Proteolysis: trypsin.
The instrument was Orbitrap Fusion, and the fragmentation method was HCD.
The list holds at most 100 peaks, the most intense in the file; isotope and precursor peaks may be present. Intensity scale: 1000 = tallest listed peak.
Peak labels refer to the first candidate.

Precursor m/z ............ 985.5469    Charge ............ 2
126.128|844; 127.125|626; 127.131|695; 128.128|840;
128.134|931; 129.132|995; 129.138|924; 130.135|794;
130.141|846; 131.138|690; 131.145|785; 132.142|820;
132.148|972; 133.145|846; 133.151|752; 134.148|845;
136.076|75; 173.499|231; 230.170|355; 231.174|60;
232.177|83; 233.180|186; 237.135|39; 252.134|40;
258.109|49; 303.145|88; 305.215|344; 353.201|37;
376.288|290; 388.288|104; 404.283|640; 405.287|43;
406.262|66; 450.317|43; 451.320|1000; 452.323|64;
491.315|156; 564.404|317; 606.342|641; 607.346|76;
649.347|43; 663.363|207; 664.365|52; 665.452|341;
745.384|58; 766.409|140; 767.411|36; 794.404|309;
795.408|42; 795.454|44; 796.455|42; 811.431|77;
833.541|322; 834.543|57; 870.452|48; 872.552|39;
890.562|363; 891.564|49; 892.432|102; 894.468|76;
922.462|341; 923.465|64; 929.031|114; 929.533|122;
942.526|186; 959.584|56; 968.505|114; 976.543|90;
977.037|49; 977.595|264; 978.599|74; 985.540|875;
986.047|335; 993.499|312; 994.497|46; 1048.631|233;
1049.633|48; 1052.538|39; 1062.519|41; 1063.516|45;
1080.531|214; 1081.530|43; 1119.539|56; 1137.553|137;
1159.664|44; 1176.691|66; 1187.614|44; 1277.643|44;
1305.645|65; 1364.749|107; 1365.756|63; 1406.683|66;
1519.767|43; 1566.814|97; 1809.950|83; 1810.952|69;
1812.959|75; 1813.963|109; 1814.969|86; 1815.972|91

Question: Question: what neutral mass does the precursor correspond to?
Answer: 1969.079 Da, obtained as 2 × (m/z − 1.00728).

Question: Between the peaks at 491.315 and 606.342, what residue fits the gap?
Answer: Observed 115.027, residue mass 115.027, matched to aspartate (D).

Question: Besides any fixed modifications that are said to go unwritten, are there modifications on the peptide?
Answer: Yes. Modification entry: a TMTpro tag on the N-terminus and a TMTpro tag on K14.

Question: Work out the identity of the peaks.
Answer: 126.128: reporter, 127.125: reporter, 127.131: reporter, 128.128: reporter, 128.134: reporter, 129.132: reporter, 129.138: reporter, 130.135: reporter, 130.141: reporter, 131.138: reporter, 131.145: reporter, 132.142: reporter, 132.148: reporter, 133.145: reporter, 133.151: reporter, 134.148: reporter, 305.215: intact tag, 376.288: a1, 404.283: b1, 405.287: b1 iso1, 451.320: y1, 452.323: y1 iso1, 491.315: b2, 564.404: y2, 606.342: b3, 607.346: b3 iso1, 663.363: b4, 664.365: b4 iso1, 665.452: y3, 766.409: a5, 767.411: a5 iso1, 794.404: b5, 795.408: b5 iso1, 833.541: y5, 834.543: y5 iso1, 872.552: y6-H2O, 890.562: y6, 891.564: y6 iso1, 894.468: a6, 922.462: b6, 923.465: b6 iso1, 959.584: y7-H2O, 976.543: prec-H2O^2, 977.037: prec-H2O^2 iso1, 977.595: y7, 978.599: y7 iso1, 993.499: b7, 994.497: b7 iso1, 1048.631: y8, 1049.633: y8 iso1, 1052.538: a8, 1062.519: b8-H2O, 1063.516: b8-H2O iso1, 1080.531: b8, 1081.530: b8 iso1, 1119.539: b9-H2O, 1137.553: b9, 1159.664: y9-NH3, 1176.691: y9, 1277.643: a11, 1305.645: b11, 1364.749: y11, 1365.756: y11 iso1, 1406.683: b12, 1519.767: b13, 1566.814: y13

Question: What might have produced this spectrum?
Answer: (tmtpro)-VSDGMQASGPATLK(tmtpro)
Reliability: confident, 99%
Close rivals: n/a

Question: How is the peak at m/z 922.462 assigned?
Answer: mz=922.462; ion=b6; description=the first 6 residues (VSDGMQ), charge 1+

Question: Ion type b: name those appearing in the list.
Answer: b1, b2, b3, b4, b5, b6, b7, b8, b9, b11, b12 and b13.

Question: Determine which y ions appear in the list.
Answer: y1, y2, y3, y5, y6, y7, y8, y9, y11 and y13.

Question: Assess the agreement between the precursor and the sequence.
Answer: With a calculated m/z of 985.5473, the error comes to -0.4 ppm.